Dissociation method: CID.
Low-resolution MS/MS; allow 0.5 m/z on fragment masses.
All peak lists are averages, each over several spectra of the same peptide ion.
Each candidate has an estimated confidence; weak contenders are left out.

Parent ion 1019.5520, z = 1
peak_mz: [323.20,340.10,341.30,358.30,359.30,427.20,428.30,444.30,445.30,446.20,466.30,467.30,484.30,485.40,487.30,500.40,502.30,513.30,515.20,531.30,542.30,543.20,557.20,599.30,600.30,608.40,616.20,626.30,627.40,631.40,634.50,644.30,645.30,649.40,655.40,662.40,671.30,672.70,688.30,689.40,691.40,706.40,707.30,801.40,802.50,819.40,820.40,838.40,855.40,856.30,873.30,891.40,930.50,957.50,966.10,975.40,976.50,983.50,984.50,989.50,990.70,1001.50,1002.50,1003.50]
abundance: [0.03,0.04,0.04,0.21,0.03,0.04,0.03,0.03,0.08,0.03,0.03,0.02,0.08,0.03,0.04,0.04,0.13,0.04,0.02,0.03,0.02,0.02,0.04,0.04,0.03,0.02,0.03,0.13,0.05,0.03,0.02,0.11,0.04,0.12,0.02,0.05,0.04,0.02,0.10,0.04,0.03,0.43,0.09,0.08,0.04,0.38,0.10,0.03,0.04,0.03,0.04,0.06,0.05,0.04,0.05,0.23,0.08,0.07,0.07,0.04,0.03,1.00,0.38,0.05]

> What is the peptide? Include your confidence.
TVIGFGSPNK
Probability correct: 99%

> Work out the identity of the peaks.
{"358.30": "y(3)", "359.30": "y(3) iso1", "445.30": "y(4)", "446.20": "y(4) iso1", "484.30": "y(5)-H2O", "485.40": "y(5)-H2O iso1", "502.30": "y(5)", "644.30": "b(7)-H2O", "645.30": "b(7)-H2O iso1", "649.40": "y(6)", "688.30": "y(7)-H2O", "689.40": "y(7)-H2O iso1", "706.40": "y(7)", "707.30": "y(7) iso1", "801.40": "y(8)-H2O", "802.50": "y(8)-H2O iso1", "819.40": "y(8)", "820.40": "y(8) iso1", "1001.50": "parent-H2O"}

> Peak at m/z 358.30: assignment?
At m/z 358.30: y(3), corresponding to the last 3 residues (PNK), charge 1+.